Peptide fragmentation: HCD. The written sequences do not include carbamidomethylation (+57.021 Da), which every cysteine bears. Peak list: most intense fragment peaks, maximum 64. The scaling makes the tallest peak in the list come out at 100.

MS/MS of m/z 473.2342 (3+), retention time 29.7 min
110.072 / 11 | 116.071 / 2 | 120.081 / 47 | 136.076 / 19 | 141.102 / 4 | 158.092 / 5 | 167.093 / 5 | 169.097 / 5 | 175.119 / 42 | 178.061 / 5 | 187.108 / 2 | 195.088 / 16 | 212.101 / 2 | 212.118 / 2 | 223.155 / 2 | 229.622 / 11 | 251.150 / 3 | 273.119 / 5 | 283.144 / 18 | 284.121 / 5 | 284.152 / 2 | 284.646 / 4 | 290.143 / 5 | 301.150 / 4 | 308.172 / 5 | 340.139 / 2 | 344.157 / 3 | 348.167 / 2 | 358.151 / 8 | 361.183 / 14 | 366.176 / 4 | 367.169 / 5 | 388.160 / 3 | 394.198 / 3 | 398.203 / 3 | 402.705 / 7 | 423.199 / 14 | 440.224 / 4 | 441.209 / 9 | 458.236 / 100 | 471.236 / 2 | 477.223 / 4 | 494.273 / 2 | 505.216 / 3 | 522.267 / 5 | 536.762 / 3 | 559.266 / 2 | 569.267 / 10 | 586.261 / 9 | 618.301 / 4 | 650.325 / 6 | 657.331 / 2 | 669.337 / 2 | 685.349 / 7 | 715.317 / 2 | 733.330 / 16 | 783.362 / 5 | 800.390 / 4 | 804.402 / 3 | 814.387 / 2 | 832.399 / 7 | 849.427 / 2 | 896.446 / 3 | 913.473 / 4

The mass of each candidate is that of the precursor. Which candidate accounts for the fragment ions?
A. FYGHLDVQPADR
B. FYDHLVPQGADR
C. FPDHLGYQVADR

A; FYGHLDVQPADR. Matched b and y ions per candidate: 12 for A, 3 for B and 3 for C.

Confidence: 0.99
Labelled peaks:
- y1, 175.119
- y2, 290.143
- y3, 361.183
- y4, 458.236
- y4 2+, 229.622
- y7, 800.390
- y8, 913.473
- b4, 505.216
- b5, 618.301
- b6, 733.330
- b6 2+, 367.169
- b7, 832.399
- y1-NH3, 158.092
- y2-NH3, 273.119
- y3-NH3, 344.157
- y4-H2O, 440.224
- y4-NH3, 441.209
- y5-NH3, 569.267
- y5-H2O 2+, 284.646
- y7-NH3, 783.362
- y8-NH3, 896.446
- b6-H2O, 715.317
- b7-H2O, 814.387
- a2, 283.144
- a4, 477.223
- a7, 804.402
- PA-CO internal, 141.102
- GH-CO internal, 167.093
- PA internal, 169.097
- GH internal, 195.088
- HL-CO internal, 223.155
- HL internal, 251.150
- GHL internal, 308.172
- YGH internal, 358.151
- HLD internal, 366.176
- GHLD internal, 423.199
- YGHL internal, 471.236
- immonium H, 110.072
- immonium F, 120.081
- immonium Y, 136.076